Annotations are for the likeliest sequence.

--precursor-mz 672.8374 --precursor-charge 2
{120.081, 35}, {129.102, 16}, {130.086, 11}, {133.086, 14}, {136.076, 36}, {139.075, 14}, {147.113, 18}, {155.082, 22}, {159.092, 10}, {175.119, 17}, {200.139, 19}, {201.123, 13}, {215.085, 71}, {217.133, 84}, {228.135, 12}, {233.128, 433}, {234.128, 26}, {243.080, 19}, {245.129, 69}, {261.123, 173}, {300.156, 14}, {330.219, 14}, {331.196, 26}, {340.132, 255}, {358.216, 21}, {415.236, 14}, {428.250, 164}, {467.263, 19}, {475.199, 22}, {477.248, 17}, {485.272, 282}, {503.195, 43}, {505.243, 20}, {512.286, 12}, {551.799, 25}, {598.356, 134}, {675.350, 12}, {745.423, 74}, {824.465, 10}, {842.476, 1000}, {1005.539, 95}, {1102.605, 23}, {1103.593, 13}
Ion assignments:
147.113  y1+ +K
331.196  y3+ +PS
428.250  y4+ +P
485.272  y5+ +G
598.356  y6+ +I
745.423  y7+ +F
842.476  y8+ +P
1005.539  y9+ +Y
551.799  y10++ +P
243.080  b2+ +C(+39.99)V
340.132  b3+ +P
503.195  b4+ +Y
129.102  y1-H2O+
130.086  y1-NH3+
467.263  y5-H2O+
824.465  y8-H2O+
215.085  a2+
475.199  a4+
155.082  internal-GP
217.133  internal-PF-CO
233.128  internal-PY-CO
245.129  internal-PF
261.123  internal-PY
415.236  internal-PFIG
505.243  internal-PYPF
512.286  internal-PFIGP
675.350  internal-PYPFIG
120.081  imm(F)
136.076  imm(Y)
Peptide call: C(+39.99)VPYPFIGPPSK (confidence 0.75)
Precursor neutral mass: 1343.660 Da

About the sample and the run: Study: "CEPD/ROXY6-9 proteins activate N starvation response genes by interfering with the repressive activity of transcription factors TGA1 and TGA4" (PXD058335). The sample is from Arabidopsis thaliana. Conditions of this sample: strain: Col-0; material: root; treatment: biotin 150 µM, 1 h; extract: streptavidin pull-down of biotinylated proteins. Enzyme used for proteolysis: trypsin. Note that the instrument was Q Exactive HF. Charge deconvolution was applied to those fragments whose charge was readable.